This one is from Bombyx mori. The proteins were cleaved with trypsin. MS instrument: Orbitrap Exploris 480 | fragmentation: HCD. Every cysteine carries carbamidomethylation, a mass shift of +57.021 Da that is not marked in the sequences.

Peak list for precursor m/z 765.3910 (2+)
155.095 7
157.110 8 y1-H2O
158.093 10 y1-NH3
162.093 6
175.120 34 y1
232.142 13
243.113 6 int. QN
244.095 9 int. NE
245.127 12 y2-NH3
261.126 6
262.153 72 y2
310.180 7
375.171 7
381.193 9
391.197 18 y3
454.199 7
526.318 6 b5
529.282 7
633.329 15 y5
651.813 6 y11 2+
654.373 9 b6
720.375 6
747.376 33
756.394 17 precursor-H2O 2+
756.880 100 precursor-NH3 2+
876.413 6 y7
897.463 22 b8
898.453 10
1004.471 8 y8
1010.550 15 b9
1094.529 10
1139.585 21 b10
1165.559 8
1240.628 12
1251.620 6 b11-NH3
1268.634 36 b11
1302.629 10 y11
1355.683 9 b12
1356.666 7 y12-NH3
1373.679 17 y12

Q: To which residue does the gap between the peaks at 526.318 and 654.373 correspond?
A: They sit 128.055 apart, and that matches glutamine (Q) (residue mass 128.059).

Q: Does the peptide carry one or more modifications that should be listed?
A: No.

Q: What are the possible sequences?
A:
1) RANALQNELEESR (99%)

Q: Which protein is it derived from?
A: Myosin heavy chain, muscle (A0A8R2LWZ0), residues 1682 to 1694 (other genes whose proteins hold it: 26).

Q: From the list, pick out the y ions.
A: y1, y2, y3, y5, y7, y8, y11 and y12.